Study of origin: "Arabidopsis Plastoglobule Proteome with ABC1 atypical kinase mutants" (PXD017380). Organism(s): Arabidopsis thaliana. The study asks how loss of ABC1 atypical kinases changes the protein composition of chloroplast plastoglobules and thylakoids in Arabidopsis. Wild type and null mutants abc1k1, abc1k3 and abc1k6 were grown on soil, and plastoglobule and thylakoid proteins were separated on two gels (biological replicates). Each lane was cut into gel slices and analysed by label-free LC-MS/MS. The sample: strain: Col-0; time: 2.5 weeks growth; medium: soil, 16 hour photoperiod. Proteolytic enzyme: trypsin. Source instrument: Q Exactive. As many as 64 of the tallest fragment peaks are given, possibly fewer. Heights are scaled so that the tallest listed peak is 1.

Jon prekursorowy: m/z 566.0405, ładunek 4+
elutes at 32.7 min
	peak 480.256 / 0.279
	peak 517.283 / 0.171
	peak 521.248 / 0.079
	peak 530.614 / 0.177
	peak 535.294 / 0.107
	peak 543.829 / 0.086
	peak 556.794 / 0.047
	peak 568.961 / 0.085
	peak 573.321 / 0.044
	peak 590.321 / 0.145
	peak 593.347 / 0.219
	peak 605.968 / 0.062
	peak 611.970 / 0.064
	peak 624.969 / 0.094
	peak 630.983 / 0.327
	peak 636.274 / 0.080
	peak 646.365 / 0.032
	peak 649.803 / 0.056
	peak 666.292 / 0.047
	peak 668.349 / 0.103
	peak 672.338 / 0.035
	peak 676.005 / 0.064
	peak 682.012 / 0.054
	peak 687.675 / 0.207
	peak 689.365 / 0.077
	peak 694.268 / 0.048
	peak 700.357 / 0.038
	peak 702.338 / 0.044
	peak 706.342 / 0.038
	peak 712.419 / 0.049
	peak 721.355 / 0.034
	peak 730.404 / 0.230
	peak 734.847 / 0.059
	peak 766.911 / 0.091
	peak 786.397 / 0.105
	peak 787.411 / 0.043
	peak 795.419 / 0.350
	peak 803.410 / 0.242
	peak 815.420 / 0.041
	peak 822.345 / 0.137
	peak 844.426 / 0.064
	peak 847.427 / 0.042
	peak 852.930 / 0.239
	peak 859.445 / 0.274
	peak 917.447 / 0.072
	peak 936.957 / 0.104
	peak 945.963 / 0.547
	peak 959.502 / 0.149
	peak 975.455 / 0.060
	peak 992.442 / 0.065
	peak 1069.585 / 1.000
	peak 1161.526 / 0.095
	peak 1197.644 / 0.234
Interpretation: SIGLGEDGPTHQPIEHIASFR
Posterior probability: 99%
Theoretical neutral mass: 2260.1236 Da
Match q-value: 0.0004
Observed mass: 2260.133 Da
Peptide ends: one end was not made by the enzyme
Identified fragments: 480.256 (y4); 530.614 (y14 3+); 535.294 (y9 2+); 568.961 (y15 3+); 590.321 (y10-H2O 2+); 593.347 (y5); 611.970 (y16 3+); 630.983 (y17 3+); 687.675 (y19 3+); 730.404 (y6); 766.911 (y13 2+); 795.419 (y14 2+); 844.426 (y15-NH3 2+); 852.930 (y15 2+); 859.445 (y7); 917.447 (y16 2+); 936.957 (y17-H2O 2+); 945.963 (y17 2+); 1069.585 (y9); 1197.644 (y10)